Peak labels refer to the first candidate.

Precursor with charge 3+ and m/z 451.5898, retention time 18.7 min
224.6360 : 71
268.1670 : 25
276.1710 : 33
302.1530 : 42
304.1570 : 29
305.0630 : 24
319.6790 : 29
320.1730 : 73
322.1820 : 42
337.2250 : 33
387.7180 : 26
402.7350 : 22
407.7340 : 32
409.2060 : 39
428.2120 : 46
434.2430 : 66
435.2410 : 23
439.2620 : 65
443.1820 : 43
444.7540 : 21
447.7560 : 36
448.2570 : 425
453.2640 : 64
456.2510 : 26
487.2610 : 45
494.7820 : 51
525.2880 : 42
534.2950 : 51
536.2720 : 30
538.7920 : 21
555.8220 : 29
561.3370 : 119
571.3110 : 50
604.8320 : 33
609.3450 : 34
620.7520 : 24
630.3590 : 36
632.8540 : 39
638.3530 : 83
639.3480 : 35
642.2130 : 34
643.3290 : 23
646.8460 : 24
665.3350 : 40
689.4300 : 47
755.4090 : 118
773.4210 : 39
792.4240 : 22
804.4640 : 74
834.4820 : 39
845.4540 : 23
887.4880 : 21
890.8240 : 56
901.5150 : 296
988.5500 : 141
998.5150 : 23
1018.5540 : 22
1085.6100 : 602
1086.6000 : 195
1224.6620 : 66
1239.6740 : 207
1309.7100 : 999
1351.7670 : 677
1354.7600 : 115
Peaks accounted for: y4 (448.2570), y5 (561.3370), y6 (689.4300), y7 (804.4640), y7^2 (402.7350), y8 (901.5150), y9 (988.5500), y9^2 (494.7820), y10 (1085.6100), b3 (268.1670), b8 (792.4240), b9^2 (453.2640), y2-H2O (276.1710), y10-H2O^2 (534.2950), y12-NH3^2 (632.8540), b5-H2O (434.2430), b8-H2O^2 (387.7180), b9-H2O (887.4880), internal PGF (302.1530), internal SPDK (428.2120), internal PSPDKL (638.3530)
Top candidate: AT(-h2o)LPSPDKLPGFK (high)
Modified residues: dehydration on T2; Calculated mass: 1351.7500 Da; Bond coverage: 7 of 12; Species: Mus musculus; Order not shown by the fragments: A1-L3, P10-K13

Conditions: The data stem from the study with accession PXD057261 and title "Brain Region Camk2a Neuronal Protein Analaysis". Sample source (organism): Mus musculus. Sample details: extract: BONCAT-labelled protein enrichment (DBCO beads). Digest: trypsin. The mass spectrometer used for acquisition was timsTOF Pro.